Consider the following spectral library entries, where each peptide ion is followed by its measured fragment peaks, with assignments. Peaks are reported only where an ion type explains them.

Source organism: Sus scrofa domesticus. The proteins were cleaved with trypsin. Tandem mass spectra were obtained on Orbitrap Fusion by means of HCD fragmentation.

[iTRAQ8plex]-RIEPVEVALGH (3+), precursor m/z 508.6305
110.072	75	immonium H
156.077	94	y1
195.088	16	y2-H2O
213.099	38	y2
231.158	7	b1^2
326.178	10	y3
352.222	20	b3^2
400.748	29	b4^2
450.280	26	b5^2
514.804	100	b6^2
599.861	9	b8^2
686.411	7	b3-NH3
703.439	12	b3
899.565	7	b5
1000.600	11	a6
1028.600	39	b6
Estimated confidence: 99%

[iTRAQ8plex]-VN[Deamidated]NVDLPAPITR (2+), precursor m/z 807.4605
158.092	3	y1-NH3
169.097	4	int. PA
175.119	24	y1
183.149	8	int. LP-CO
211.144	6	int. LP
259.140	7	y2-NH3
266.150	2	int. PAP
276.168	4	y2
312.192	4	int. PIT
329.145	4	int. N[Deamidated]NV
376.285	8	a1
379.235	4	int. LPAP
404.277	50	b1
469.278	19	y4-NH3
486.305	13	y4
519.305	43	b2
557.343	3	y5
633.348	12	b3
637.368	8	y6-NH3
654.394	29	y6
732.415	4	b4
749.465	3	y7-H2O
750.456	6	y7-NH3
767.479	100	y7
798.949	3	prec-NH3^2
847.443	23	b5
865.482	2	y8-NH3
882.503	11	y8
960.526	10	b6
981.574	9	y9
1078.584	5	y10-NH3
1095.617	42	y10
1128.622	5	b8
1192.629	3	y11-H2O
1193.618	6	y11-NH3
1210.643	36	y11
Estimated confidence: 99%